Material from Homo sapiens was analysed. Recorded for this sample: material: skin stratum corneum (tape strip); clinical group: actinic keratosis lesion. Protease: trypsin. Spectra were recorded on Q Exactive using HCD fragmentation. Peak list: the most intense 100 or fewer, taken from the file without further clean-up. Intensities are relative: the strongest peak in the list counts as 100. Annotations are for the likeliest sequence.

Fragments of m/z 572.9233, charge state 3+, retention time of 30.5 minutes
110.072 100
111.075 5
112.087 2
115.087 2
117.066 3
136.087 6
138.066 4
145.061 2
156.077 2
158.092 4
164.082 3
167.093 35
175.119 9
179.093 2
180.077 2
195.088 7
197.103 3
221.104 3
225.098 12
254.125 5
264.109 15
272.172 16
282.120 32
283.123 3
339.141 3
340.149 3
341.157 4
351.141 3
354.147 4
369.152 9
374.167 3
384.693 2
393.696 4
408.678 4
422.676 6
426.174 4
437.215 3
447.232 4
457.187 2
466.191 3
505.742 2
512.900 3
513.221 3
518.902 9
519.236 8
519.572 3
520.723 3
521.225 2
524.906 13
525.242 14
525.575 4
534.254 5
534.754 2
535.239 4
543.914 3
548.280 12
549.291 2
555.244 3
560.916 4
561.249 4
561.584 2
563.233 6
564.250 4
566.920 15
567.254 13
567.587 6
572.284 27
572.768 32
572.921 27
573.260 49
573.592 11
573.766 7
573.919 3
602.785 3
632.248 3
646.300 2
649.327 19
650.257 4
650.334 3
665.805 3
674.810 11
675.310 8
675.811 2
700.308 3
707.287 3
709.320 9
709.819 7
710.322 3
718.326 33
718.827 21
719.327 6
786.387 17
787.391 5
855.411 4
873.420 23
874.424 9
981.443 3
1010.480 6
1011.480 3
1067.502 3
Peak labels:
* 175.12 = y1 +R
* 447.23 = y4 +SQG
* 548.28 = y5 +T
* 649.33 = y6 +T
* 786.39 = y7 +H
* 393.70 = y7++
* 873.42 = y8 +S
* 437.22 = y8++
* 1010.48 = y9 +H
* 505.74 = y9++
* 602.79 = y10++ +H(+57.02)
* 646.30 = y11++ +S
* 674.81 = y12++ +G
* 718.33 = y13++ +S
* 524.91 = y14+++ +H
* 543.91 = y15+++ +G
* 145.06 = b2 +SG
* 282.12 = b3 +H
* 369.15 = b4 +S
* 426.17 = b5 +G
* 707.29 = b7 +SH(+57.02)
* 354.15 = b7++
* 422.68 = b8++ +H
* 466.19 = b9++ +S
* 158.09 = y1-NH3
* 384.69 = y7-H2O++
* 855.41 = y8-H2O
* 665.81 = y12-H2O++
* 709.32 = y13-H2O++
* 264.11 = b3-H2O
* 351.14 = b4-H2O
* 457.19 = b9-H2O++
* 117.07 = a2
* 254.13 = a3
* 341.16 = a4
* 566.92 = parent-H2O+++
* 572.92 = parent+++
* 167.09 = GH-CO internal
* 195.09 = GH internal
* 197.10 = HS-CO internal
* 225.10 = HS internal
* 339.14 = GSH(+57.02) internal
* 374.17 = TSQG internal
* 110.07 = imm. H
* 112.09 = imm. R-NH3
* 111.08 = imm. H isotope
* 283.12 = b3 isotope
* 525.24 = y14+++ isotope
* 525.58 = y14+++ 2nd isotope
* 567.25 = parent-H2O+++ isotope
* 567.59 = parent-H2O+++ 2nd isotope
* 573.26 = parent+++ isotope
* 573.59 = parent+++ 2nd isotope
* 650.33 = y6 isotope
* 675.31 = y12++ isotope
* 675.81 = y12++ 2nd isotope
* 709.82 = y13-H2O++ isotope
* 710.32 = y13-H2O++ 2nd isotope
* 718.83 = y13++ isotope
* 719.33 = y13++ 2nd isotope
* 787.39 = y7 isotope
* 874.42 = y8 isotope
* 1011.48 = y9 isotope
Assignment: SGHSGSH(+57.02)HSHTTSQGR
Certainty: 70%
Not ruled out: SGHSGSHH(+57.02)SHTTSQGR (prob. 5%)
Measured neutral mass: 1715.748 Da